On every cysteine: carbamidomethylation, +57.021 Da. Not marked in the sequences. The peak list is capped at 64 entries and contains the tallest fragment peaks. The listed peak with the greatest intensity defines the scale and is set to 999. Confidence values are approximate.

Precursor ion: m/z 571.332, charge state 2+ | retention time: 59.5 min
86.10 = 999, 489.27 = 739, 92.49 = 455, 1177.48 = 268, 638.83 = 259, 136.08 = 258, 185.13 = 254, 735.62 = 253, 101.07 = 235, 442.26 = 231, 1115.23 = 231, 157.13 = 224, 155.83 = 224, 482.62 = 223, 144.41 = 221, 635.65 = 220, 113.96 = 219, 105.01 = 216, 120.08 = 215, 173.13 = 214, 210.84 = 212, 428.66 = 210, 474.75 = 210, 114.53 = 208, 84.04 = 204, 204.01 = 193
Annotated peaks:
489.27	y5
185.13	b2
157.13	a2
84.04	imm. Q-NH3
86.10	imm. L/I
101.07	imm. Q
Peptide: AIQNLLGPTSK
Probability correct: 0.60
Could also be: something else (prob. 0.40)
Precursor neutral mass: 1140.649 Da

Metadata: The sample was prepared from Sparus aurata. Conditions of this sample: material: liver; trial: overcrowding; time: 54 days. Digestion enzyme: trypsin. These spectra were measured on Q Exactive.